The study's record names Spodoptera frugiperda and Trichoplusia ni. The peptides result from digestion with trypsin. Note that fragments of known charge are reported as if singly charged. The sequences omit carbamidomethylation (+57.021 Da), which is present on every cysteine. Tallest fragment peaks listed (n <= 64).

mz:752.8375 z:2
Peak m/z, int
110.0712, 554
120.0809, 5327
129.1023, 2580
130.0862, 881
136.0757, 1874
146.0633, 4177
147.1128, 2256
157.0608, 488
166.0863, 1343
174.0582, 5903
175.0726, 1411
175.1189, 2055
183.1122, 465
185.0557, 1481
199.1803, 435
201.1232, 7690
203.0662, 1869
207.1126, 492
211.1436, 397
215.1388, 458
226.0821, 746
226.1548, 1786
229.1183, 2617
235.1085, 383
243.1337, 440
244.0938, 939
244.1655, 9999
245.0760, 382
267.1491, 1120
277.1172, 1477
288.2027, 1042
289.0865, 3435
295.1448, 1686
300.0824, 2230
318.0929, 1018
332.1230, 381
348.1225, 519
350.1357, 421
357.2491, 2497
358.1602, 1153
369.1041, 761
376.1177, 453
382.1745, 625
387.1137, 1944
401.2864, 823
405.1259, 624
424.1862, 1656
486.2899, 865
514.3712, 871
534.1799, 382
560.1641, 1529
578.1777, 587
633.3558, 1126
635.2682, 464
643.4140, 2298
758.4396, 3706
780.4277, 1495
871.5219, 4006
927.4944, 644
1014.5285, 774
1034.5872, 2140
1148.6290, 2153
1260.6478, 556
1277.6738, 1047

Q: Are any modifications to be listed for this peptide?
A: Modified: yes (acetylation on the N-terminus).

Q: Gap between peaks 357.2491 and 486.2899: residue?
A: The difference is 129.0408, which corresponds to glutamate (E), residue mass 129.0426.

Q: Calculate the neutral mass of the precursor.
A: Neutral mass: 1503.660 Da; formula: (m/z − 1.00728) × 2.

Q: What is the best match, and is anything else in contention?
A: (ac)-MDSDSFFFELPK
Conf.: 99%

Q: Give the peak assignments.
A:
mz,ion
120.0809,imm F
129.1023,y1-H2O
130.0862,y1-NH3
146.0633,a1
147.1128,y1
174.0582,b1
226.1548,y2-H2O
244.1655,y2
289.0865,b2
300.0824,int. DSD-H2O
318.0929,int. DSD
332.1230,int. DSF-H2O
348.1225,a3
350.1357,int. DSF
357.2491,y3
376.1177,b3
382.1745,int. SFF
405.1259,int. DSDS
424.1862,int. FFE
486.2899,y4
560.1641,b5-H2O
578.1777,b5
633.3558,y5
780.4277,y6
927.4944,y7
1014.5285,y8

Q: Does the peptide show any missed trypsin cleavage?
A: The peptide contains none.

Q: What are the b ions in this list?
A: b1, b2, b3 and b5.

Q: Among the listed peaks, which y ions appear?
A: y1, y2, y3, y4, y5, y6, y7 and y8.